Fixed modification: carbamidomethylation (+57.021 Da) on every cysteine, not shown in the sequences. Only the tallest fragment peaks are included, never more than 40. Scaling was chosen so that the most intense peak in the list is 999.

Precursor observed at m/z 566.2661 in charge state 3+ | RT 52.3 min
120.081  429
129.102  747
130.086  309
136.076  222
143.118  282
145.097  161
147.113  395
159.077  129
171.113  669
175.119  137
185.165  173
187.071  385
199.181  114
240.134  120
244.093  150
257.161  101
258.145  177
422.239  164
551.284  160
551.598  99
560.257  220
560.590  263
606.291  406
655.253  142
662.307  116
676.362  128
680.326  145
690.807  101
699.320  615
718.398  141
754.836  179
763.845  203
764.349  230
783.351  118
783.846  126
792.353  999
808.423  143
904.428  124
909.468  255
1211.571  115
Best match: LGEGEGNMTKEEFQK
Conf.: near certain, 99%
Modified residues: none
Calculated mass: 1695.7774 Da
Mass error: -0.5 ppm
Intensity explained: 84%
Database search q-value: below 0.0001
Order not shown by the fragments: G4-E5, G6-M8, F13-Q14
Assigned peaks:
120.081  429 (F immonium)
129.102  747 (y1-H2O)
130.086  309 (y1-NH3)
136.076  222 (?)
143.118  282 (a2)
145.097  161 (?)
147.113  395 (y1)
159.077  129 (GE-CO internal)
171.113  669 (b2)
175.119  137 (?)
185.165  173 (?)
187.071  385 (GE internal)
199.181  114 (?)
240.134  120 (?)
244.093  150 (GEG internal)
257.161  101 (y2-H2O)
258.145  177 (y2-NH3)
422.239  164 (y3)
551.284  160 (y4)
551.598  99 (?)
560.257  220 (prec-H2O+++)
560.590  263 (prec-NH3+++)
606.291  406 (y10++)
655.253  142 (?)
662.307  116 (y5-H2O)
676.362  128 (?)
680.326  145 (y5)
690.807  101 (y12-NH3++)
699.320  615 (y12++)
718.398  141 (?)
754.836  179 (y13-H2O++)
763.845  203 (y13++)
764.349  230 (y13++ iso1)
783.351  118 (y14-H2O++)
783.846  126 (y14-NH3++)
792.353  999 (y14++)
808.423  143 (y6)
904.428  124 (?)
909.468  255 (y7)
1211.571  115 (y10)

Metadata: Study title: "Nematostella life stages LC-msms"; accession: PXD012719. Origin (species): Nematostella vectensis. The peptides come from proteins digested with trypsin. Setup: Q Exactive, HCD.